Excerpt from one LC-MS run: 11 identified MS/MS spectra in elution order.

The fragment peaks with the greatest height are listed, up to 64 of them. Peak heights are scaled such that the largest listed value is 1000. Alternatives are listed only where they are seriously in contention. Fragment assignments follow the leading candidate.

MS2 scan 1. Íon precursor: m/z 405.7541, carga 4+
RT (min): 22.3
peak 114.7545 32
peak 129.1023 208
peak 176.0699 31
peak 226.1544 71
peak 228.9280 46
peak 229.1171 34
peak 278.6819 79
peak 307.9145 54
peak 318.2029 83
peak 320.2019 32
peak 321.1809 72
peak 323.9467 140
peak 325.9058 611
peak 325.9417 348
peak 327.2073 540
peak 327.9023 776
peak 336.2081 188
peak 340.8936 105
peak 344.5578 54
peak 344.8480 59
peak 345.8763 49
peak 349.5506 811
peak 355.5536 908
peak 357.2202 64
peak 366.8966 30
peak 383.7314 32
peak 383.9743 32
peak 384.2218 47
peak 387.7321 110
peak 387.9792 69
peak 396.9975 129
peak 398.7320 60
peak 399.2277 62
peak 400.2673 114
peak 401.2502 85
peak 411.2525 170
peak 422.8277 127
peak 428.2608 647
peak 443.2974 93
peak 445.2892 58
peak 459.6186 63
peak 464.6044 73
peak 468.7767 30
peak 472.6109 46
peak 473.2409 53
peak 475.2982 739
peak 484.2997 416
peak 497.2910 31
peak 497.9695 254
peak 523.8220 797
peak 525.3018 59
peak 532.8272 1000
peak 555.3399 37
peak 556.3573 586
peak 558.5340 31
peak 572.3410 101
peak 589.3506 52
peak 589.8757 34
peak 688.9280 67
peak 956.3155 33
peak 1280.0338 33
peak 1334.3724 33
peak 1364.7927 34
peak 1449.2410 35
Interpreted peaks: [(443.2974, "y4"), (572.3410, "y5 +E"), (336.2081, "y6^2 +V"), (484.2997, "y9^2 +PAK"), (532.8272, "y10^2 +P"), (355.5536, "y10^3"), (357.2202, "b3 +RLS"), (428.2608, "b4 +A"), (556.3573, "b5 +K"), (278.6819, "b5^2"), (327.2073, "b6^2 +P"), (411.2525, "b8^2 +PA"), (475.2982, "b9^2 +K"), (589.3506, "b11^2 +VE"), (688.9280, "b13^2 +AK"), (459.6186, "b13^3"), (129.1023, "y1-H2O"), (226.1544, "y2-H2O"), (523.8220, "y10-H2O^2"), (318.2029, "b6-H2O^2"), (400.2673, "a4"), (401.2502, "p-H2O^4"), (229.1171, "int VE"), (384.2218, "int SAKP"), (525.3018, "int PAKVE")]
Candidate sequences:
* RLSAKPPAKVEAKPK, 99%
Explained intensity: 61%

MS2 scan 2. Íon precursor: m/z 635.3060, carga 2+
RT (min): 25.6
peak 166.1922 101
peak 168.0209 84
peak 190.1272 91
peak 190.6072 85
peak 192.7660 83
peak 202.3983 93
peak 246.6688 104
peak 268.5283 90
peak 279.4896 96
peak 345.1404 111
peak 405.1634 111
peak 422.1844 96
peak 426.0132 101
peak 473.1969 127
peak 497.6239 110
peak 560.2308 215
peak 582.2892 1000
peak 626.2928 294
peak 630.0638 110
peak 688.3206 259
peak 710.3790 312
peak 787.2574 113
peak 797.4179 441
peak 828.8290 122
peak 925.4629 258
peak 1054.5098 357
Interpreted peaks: [(582.2892, "y7"), (710.3790, "y8 +K"), (797.4179, "y9 +S"), (925.4629, "y10 +Q"), (1054.5098, "y11 +E"), (345.1404, "b3 +SQE"), (473.1969, "b4 +Q"), (560.2308, "b5 +S"), (688.3206, "b6 +K"), (626.2928, "p-H2O^2")]
Candidate sequences:
* SQEQSKPPGPSGA, 90%
Explained intensity: 68%

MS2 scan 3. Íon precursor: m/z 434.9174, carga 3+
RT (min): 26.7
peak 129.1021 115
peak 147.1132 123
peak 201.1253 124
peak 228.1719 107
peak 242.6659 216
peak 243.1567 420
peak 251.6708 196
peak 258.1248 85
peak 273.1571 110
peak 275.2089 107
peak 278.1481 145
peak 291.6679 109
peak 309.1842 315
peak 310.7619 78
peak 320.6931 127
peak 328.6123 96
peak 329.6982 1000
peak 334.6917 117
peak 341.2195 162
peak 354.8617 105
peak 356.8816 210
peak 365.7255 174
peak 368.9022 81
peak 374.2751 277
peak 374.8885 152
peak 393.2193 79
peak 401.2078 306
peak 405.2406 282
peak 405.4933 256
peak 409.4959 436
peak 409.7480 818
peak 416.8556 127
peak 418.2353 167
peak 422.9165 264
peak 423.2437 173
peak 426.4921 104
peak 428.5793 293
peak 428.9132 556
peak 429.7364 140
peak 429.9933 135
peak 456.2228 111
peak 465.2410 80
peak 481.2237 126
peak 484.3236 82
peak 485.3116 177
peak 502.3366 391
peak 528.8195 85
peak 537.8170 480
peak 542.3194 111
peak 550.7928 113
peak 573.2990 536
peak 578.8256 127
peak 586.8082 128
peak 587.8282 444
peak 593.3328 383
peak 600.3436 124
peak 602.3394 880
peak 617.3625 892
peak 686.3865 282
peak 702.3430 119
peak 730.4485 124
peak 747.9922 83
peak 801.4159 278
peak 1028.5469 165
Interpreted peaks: [(147.1132, "y1 +K"), (275.2089, "y2 +K"), (374.2751, "y3 +V"), (502.3366, "y4 +Q"), (251.6708, "y4^2"), (617.3625, "y5 +D"), (309.1842, "y5^2"), (730.4485, "y6 +L"), (365.7255, "y6^2"), (537.8170, "y9^2 +RST"), (602.3394, "y10^2 +E"), (573.2990, "b5"), (686.3865, "b6 +L"), (801.4159, "b7 +D"), (401.2078, "b7^2"), (465.2410, "b8^2 +Q"), (1028.5469, "b9 +V"), (578.8256, "b10^2 +K"), (129.1021, "y1-H2O"), (484.3236, "y4-H2O"), (485.3116, "y4-NH3"), (243.1567, "y4-NH3^2"), (600.3436, "y5-NH3"), (528.8195, "y9-H2O^2"), (593.3328, "y10-H2O^2"), (278.1481, "b5-H2O^2"), (334.6917, "b6-H2O^2"), (201.1253, "a2"), (428.9132, "p-H2O^3"), (228.1719, "int VK")]
Candidate sequences:
* VERSTLDQVKK, 99%
Explained intensity: 54%

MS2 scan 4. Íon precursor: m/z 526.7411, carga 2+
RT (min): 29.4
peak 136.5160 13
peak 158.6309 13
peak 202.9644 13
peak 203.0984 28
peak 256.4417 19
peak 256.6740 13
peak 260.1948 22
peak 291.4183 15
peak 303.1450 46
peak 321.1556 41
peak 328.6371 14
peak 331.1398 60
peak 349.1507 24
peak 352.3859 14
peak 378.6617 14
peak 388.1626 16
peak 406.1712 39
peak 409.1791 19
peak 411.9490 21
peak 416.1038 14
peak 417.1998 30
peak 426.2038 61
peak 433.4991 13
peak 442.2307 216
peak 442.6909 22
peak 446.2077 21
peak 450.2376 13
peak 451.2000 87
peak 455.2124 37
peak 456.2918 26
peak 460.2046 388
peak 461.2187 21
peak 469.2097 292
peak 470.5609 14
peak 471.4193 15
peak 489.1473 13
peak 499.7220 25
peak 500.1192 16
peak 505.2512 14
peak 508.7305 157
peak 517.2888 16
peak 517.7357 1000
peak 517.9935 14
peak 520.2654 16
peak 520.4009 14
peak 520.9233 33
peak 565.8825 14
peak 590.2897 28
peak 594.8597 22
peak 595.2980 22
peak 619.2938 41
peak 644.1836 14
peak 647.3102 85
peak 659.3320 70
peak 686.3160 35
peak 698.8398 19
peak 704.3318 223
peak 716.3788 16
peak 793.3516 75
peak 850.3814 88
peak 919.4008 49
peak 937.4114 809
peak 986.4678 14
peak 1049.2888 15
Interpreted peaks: [(590.2897, "y6"), (647.3102, "y7 +G"), (704.3318, "y8 +G"), (426.2038, "y9^2 +F"), (349.1507, "b4"), (406.1712, "b5 +G"), (619.2938, "b7 +GR"), (793.3516, "b9 +SS"), (850.3814, "b10 +G"), (937.4114, "b11 +S"), (469.2097, "b11^2"), (686.3160, "y8-H2O"), (417.1998, "y9-H2O^2"), (331.1398, "b4-H2O"), (388.1626, "b5-H2O"), (919.4008, "b11-H2O"), (460.2046, "b11-H2O^2"), (321.1556, "a4"), (517.7357, "p-H2O^2")]
Candidate sequences:
* GGSFGGRSSGSP, 99%
Explained intensity: 72%

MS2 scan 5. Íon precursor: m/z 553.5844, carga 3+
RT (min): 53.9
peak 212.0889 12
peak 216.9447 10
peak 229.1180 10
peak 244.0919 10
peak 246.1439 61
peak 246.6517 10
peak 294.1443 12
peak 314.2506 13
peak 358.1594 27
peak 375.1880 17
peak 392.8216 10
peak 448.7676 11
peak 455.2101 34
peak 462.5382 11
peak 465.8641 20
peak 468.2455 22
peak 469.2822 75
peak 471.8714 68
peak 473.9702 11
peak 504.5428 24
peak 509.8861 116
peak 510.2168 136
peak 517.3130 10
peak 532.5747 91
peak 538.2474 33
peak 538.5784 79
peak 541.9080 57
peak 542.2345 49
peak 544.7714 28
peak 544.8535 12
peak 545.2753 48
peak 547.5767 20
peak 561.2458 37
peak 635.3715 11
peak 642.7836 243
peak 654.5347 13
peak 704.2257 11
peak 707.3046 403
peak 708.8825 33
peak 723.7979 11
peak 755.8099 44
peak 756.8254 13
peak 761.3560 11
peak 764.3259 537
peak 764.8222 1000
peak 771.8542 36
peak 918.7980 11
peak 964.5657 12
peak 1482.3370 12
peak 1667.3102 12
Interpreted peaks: [(246.1439, "y2 +NI"), (375.1880, "y3 +E"), (538.2474, "y4 +Y"), (455.2101, "b9^2"), (561.2458, "b11^2 +PD"), (642.7836, "b12^2 +Y"), (707.3046, "b13^2 +E"), (764.3259, "b14^2 +N"), (229.1180, "y2-NH3"), (358.1594, "y3-NH3"), (755.8099, "b14-NH3^2"), (547.5767, "p-H2O^3"), (244.0919, "int EN")]
Candidate sequences:
* SAKNQGAHDPDYENI, 90%
Explained intensity: 41%

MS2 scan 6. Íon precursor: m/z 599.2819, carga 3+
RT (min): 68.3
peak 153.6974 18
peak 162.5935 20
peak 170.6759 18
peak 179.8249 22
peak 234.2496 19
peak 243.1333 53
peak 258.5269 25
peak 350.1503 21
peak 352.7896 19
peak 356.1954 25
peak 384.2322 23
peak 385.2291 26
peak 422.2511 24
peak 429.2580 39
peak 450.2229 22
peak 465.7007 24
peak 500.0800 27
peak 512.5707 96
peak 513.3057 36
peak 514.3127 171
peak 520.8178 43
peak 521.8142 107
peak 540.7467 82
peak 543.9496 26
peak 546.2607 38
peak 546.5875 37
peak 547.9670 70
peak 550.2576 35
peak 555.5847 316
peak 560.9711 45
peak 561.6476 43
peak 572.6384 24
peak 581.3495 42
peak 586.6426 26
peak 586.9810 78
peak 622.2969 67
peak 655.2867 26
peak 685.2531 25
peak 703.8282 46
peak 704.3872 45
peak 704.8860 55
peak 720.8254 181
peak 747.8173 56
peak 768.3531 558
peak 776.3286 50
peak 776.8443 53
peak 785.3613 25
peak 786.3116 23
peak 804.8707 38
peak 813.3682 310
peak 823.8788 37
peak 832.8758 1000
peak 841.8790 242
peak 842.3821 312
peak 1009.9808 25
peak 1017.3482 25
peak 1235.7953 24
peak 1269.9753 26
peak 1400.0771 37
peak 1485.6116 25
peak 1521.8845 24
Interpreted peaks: [(720.8254, "y14^2"), (813.3682, "y17^2 +GGA"), (841.8790, "y18^2 +G"), (356.1954, "b5"), (622.2969, "b15^2"), (703.8282, "b16^2 +Y"), (768.3531, "b17^2 +E"), (832.8758, "b18^2 +E"), (243.1333, "y2-H2O"), (804.8707, "y17-NH3^2"), (823.8788, "b18-H2O^2"), (842.3821, "y18^2 iso1")]
Candidate sequences:
* LGGGAPGGRHPGGGDYEEL, 90%
Explained intensity: 57%

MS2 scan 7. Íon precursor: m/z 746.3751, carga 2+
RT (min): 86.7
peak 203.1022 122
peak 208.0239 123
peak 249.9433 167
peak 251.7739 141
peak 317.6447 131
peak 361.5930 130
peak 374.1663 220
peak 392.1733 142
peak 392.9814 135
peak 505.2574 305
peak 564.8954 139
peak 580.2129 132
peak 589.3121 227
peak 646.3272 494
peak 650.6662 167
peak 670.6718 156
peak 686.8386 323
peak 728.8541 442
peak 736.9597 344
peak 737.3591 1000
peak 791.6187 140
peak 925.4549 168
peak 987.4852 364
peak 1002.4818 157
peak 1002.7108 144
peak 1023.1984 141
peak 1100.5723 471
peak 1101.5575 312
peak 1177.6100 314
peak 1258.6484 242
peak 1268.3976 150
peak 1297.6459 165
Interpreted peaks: [(392.1733, "y4"), (505.2574, "y5 +L"), (1177.6100, "y11"), (589.3121, "y11^2"), (646.3272, "y12^2 +N"), (987.4852, "b9"), (1100.5723, "b10 +L"), (1258.6484, "b12 +GT"), (686.8386, "b13^2 +N"), (374.1663, "y4-H2O"), (737.3591, "p-H2O^2")]
Candidate sequences:
* AENPGKYNILGTNT, 90%
Explained intensity: 53%

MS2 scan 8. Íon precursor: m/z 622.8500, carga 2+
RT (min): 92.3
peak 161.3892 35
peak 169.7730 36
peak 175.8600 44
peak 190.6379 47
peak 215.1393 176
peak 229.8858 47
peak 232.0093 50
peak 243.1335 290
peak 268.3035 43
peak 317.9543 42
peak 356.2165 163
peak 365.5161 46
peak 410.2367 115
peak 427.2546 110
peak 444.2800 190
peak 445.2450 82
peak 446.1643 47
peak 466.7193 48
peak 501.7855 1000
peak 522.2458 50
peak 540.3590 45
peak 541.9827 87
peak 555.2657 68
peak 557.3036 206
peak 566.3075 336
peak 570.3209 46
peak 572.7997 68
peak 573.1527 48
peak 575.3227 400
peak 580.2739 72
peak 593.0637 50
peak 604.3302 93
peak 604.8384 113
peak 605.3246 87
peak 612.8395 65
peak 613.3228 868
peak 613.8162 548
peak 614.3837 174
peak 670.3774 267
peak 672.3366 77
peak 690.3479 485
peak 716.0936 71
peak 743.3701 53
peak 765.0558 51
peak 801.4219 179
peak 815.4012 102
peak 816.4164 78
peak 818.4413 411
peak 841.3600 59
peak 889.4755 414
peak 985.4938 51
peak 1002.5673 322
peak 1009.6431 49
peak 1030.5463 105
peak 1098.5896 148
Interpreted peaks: [(444.2800, "y4"), (575.3227, "y5 +M"), (690.3479, "y6 +D"), (818.4413, "y7 +K"), (889.4755, "y8 +A"), (445.2450, "y8^2"), (1002.5673, "y9 +L"), (501.7855, "y9^2"), (566.3075, "y10^2 +E"), (243.1335, "b2 +IE"), (356.2165, "b3 +L"), (427.2546, "b4 +A"), (670.3774, "b6 +KD"), (801.4219, "b7 +M"), (985.4938, "b9 +PS"), (1098.5896, "b10 +L"), (557.3036, "y5-H2O"), (672.3366, "y6-H2O"), (215.1393, "a2")]
Candidate sequences:
* IELAKDMPSLK, 99%
Explained intensity: 59%

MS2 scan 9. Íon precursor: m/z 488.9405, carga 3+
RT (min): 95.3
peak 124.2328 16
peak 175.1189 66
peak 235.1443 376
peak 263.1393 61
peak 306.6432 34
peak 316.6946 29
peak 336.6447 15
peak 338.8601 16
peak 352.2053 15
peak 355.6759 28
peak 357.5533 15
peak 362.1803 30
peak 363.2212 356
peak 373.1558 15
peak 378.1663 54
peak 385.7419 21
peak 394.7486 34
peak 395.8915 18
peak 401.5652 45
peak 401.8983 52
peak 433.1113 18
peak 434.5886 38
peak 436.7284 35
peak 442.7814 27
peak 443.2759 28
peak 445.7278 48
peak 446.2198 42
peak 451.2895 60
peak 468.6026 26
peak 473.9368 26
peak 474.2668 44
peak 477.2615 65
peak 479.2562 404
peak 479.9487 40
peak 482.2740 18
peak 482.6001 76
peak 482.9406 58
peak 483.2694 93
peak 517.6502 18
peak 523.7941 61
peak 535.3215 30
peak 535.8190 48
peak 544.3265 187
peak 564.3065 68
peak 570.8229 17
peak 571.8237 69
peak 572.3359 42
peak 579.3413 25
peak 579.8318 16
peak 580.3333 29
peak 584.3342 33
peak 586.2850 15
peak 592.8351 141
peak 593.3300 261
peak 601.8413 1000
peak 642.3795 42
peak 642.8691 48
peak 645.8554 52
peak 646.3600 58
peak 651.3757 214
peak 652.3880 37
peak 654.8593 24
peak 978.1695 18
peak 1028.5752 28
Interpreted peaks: [(175.1189, "y1 +R"), (316.6946, "y5^2"), (394.7486, "y6^2 +R"), (451.2895, "y7^2 +I"), (544.3265, "y8^2 +W"), (363.2212, "y8^3"), (601.8413, "y9^2 +D"), (401.5652, "y9^3"), (651.3757, "y10^2 +V"), (434.5886, "y10^3"), (263.1393, "b2 +YV"), (378.1663, "b3 +D"), (645.8554, "b10^2"), (385.7419, "y6-H2O^2"), (535.3215, "y8-H2O^2"), (535.8190, "y8-NH3^2"), (592.8351, "y9-H2O^2"), (593.3300, "y9-NH3^2"), (642.8691, "y10-NH3^2"), (235.1443, "a2"), (482.9406, "p-H2O^3"), (483.2694, "p-NH3^3"), (401.8983, "y9^3 iso1"), (646.3600, "b10^2 iso1")]
Candidate sequences:
* YVDWIRSTLRR, 99%
Explained intensity: 67%

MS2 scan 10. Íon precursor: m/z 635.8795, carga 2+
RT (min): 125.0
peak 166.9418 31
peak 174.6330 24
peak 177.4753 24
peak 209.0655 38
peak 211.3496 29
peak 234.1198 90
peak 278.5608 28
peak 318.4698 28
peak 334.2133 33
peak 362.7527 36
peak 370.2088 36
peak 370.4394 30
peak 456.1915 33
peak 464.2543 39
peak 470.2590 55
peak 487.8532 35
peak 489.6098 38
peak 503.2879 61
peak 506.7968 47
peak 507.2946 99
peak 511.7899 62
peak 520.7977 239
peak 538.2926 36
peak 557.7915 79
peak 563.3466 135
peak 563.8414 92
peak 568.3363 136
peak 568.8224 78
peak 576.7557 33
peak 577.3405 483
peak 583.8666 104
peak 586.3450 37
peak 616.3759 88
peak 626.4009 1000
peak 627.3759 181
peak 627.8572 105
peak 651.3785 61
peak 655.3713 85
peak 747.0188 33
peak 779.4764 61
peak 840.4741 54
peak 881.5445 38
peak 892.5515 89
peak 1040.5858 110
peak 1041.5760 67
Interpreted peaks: [(568.3363, "y5"), (655.3713, "y6 +S"), (881.5445, "y8 +LL"), (503.2879, "b4"), (616.3759, "b5 +L"), (840.4741, "b7 +SH"), (464.2543, "b8^2 +S"), (1040.5858, "b9 +L"), (520.7977, "b9^2"), (577.3405, "b10^2 +L"), (511.7899, "b9-H2O^2"), (568.8224, "b10-NH3^2"), (234.1198, "a2"), (627.3759, "p-NH3^2")]
Candidate sequences:
* NFKLLSHSLLV, 99%
Explained intensity: 40%

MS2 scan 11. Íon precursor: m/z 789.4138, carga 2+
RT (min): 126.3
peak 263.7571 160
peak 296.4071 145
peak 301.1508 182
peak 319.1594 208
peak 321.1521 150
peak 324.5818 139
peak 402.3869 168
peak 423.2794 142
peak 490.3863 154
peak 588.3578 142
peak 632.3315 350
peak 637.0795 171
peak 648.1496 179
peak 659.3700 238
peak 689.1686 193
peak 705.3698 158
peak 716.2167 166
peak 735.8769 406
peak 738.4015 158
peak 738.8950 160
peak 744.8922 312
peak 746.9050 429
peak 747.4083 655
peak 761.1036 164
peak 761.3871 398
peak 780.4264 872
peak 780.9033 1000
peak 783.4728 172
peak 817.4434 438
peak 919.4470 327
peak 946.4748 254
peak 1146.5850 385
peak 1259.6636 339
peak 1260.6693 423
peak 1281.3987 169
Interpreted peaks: [(319.1594, "y3 +QTA"), (659.3700, "y7"), (817.4434, "y9 +SA"), (946.4748, "y10 +E"), (632.3315, "b6"), (761.3871, "b7 +E"), (919.4470, "b9 +SA"), (1146.5850, "b12 +GGL"), (1259.6636, "b13 +I"), (744.8922, "b15^2 +QT"), (301.1508, "y3-H2O"), (735.8769, "b15-H2O^2"), (780.9033, "p-NH3^2"), (1260.6693, "b13 iso1")]
Candidate sequences:
* SAKTMLESAGGLIQTA, 90%
Explained intensity: 52%

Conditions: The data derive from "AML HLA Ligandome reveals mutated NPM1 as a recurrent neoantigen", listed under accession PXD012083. In terms of species, the sample is from Homo sapiens. Sample details: material: peripheral blood mononuclear cells; clinical group: acute myeloid leukemia; extract: HLA-bound peptides (immunoprecipitation). Peptides analyzed as is, no protease digest. Peptide fragmentation: CID.